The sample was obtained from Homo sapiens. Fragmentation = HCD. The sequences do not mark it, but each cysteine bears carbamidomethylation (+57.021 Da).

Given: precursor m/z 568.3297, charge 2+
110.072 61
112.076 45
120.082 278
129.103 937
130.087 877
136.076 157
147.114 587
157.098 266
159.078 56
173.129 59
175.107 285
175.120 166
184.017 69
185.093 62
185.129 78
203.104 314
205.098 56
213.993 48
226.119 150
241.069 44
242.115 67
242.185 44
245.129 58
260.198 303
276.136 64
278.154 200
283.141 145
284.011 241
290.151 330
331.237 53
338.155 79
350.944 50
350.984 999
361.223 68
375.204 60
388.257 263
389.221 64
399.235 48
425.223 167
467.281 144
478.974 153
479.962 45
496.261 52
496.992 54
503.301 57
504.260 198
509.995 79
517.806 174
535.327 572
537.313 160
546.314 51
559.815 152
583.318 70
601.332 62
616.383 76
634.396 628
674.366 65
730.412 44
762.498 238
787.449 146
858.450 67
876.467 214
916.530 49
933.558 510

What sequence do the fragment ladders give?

The precursor is at m/z 568.3297, its charge is 2+, and its neutral mass is 1134.645 Da.

Reading from the C-terminal end, the y series starts at water plus a proton (19.018):
y1 147.114: +128.096 = K
y2 260.198: +113.084 = L/I
y3 331.237: +71.039 = A
y4 388.257: +57.020 = G
y5 535.327: +147.070 = F
y6 634.396: +99.069 = V
y7 762.498: +128.102 = K
y9 933.558: +171.060 = a gap consistent with G + N
Step from the final y ion to the whole peptide (MH+): 202.09 = a gap consistent with A + M, or T + T

Reading from the N-terminal end, the b series starts at a proton (1.007):
b2 203.104: +202.097 = a gap consistent with A + M, or T + T
b(n) 601.332: +398.228 = a stretch that the mass alone does not identify
b(n) 876.467: +275.135 = a gap consistent with F + Q, or K + M(+15.99)
What remains between the final b ion and the whole peptide (MH+, less water)? 241.17 = a gap consistent with K + L/I

These singly charged ions give only part of the sequence: [202.097 Da][171.060 Da]KVFGALK. L = Leu or Ile.

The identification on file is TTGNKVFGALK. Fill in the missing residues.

- TT: calculated 202.095, observed 202.097
- GN: calculated 171.064, observed 171.060
Whole peptide: calculated 1134.640 Da, measured 1134.645.

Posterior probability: 0.99
Peak labels:
147.11 → y1
260.20 → y2
331.24 → y3
388.26 → y4
535.33 → y5
634.40 → y6
762.50 → y7
933.56 → y9
467.28 → y9++
517.81 → y10++
203.10 → b2
601.33 → b6
876.47 → b9
129.10 → y1-H2O
130.09 → y1-NH3
916.53 → y9-NH3
185.09 → b2-H2O
242.12 → b3-H2O
583.32 → b6-H2O
858.45 → b9-H2O
175.11 → a2
559.82 → prec-NH3++
159.08 → int TG
185.13 → int AL
205.10 → int FG
276.14 → int FGA
375.20 → int VFGA
389.22 → int FGAL
399.24 → int GNKV
120.08 → F immonium